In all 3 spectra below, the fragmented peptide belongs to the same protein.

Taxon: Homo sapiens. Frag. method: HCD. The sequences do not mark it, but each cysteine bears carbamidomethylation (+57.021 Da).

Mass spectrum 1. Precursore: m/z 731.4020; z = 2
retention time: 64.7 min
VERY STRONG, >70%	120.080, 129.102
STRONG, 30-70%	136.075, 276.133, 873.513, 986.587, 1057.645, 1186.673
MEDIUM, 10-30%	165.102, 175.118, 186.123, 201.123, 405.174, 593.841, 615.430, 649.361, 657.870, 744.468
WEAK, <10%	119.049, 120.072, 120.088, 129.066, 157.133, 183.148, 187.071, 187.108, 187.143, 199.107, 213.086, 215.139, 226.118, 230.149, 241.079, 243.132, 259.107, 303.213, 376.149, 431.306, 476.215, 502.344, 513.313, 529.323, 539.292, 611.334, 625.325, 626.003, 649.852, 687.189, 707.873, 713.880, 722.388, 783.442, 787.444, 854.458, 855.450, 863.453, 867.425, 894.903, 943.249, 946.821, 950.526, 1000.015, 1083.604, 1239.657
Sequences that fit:
- FQEALEELAKKR (high)
Peak annotations: 120.080 is imm F; 175.118 is y1; 215.139 is internal LE-CO; 243.132 is internal LE; 259.107 is b2-NH3; 276.133 is b2; 303.213 is y2; 405.174 is b3; 431.306 is y3; 476.215 is b4; 502.344 is y4; 529.323 is y9^2+; 593.841 is y10^2+; 615.430 is y5; 649.361 is y11-NH3^2+; 657.870 is y11^2+; 722.388 is p-H2O^2+; 744.468 is y6; 873.513 is y7; 986.587 is y8; 1057.645 is y9; 1186.673 is y10

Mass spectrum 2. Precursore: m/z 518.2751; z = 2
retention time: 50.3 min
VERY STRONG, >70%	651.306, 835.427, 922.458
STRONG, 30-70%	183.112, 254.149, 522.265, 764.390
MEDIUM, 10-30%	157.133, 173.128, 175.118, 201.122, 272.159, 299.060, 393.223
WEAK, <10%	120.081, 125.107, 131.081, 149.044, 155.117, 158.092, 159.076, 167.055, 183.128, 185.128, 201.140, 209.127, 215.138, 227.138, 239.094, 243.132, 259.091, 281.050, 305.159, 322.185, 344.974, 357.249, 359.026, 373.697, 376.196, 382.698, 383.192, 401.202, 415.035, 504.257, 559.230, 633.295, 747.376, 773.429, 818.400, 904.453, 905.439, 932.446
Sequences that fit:
- LSALEEAFR (high)
Peak annotations: 120.081 is imm F; 131.081 is internal SA-CO; 157.133 is internal AL-CO; 158.092 is y1-NH3; 159.076 is internal SA; 173.128 is a2; 175.118 is y1; 183.112 is b2-H2O; 185.128 is internal AL; 201.122 is b2; 215.138 is internal LE-CO; 243.132 is internal LE; 254.149 is b3-H2O; 259.091 is internal EE; 272.159 is b3; 305.159 is y2-NH3; 322.185 is y2; 373.697 is y6-H2O^2+; 376.196 is y3-NH3; 382.698 is y6^2+; 393.223 is y3; 401.202 is internal SALE; 504.257 is y4-H2O; 522.265 is y4; 633.295 is y5-H2O; 651.306 is y5; 764.390 is y6; 818.400 is y7-NH3; 835.427 is y7; 904.453 is y8-H2O; 905.439 is y8-NH3; 922.458 is y8

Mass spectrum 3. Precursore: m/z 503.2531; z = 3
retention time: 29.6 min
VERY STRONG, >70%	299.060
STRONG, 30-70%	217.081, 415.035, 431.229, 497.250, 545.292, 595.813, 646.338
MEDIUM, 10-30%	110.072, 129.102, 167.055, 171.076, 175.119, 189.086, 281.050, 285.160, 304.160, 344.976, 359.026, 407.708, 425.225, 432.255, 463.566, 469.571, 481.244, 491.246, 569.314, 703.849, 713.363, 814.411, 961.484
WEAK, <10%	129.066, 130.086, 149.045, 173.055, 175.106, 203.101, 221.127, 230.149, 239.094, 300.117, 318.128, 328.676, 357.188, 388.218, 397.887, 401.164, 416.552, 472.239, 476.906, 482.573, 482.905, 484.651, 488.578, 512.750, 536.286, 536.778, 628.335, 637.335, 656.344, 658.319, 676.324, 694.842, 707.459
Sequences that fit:
- TDTTKFTGSHKER (high)
Peak annotations: 110.072 is imm H; 175.106 is internal TT-CO; 175.119 is y1; 189.086 is a2; 203.101 is internal TT; 217.081 is b2; 230.149 is internal TK; 285.160 is y4^2+; 300.117 is b3-H2O; 304.160 is y2; 318.128 is b3; 328.676 is y5^2+; 357.188 is y6^2+; 401.164 is b4-H2O; 407.708 is y7^2+; 431.229 is y11^3+; 432.255 is y3; 469.571 is y12^3+; 472.239 is y8-H2O^2+; 481.244 is y8^2+; 497.250 is p-H2O^3+; 536.286 is y9-H2O^2+; 536.778 is y9-NH3^2+; 545.292 is y9^2+; 569.314 is y4; 595.813 is y10^2+; 637.335 is y11-H2O^2+; 646.338 is y11^2+; 656.344 is y5; 658.319 is b12-H2O^2+; 676.324 is b6-H2O; 694.842 is y12-H2O^2+; 703.849 is y12^2+; 713.363 is y6; 814.411 is y7; 961.484 is y8

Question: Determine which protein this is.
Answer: Tubulin polymerization-promoting protein (TPPP, O94811).

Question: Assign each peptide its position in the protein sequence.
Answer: LSALEEAFR (48-56), FQEALEELAKKR (116-127), TDTTKFTGSHKER (167-179).

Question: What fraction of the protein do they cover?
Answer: Coverage: 34 of 219 residues, 16%.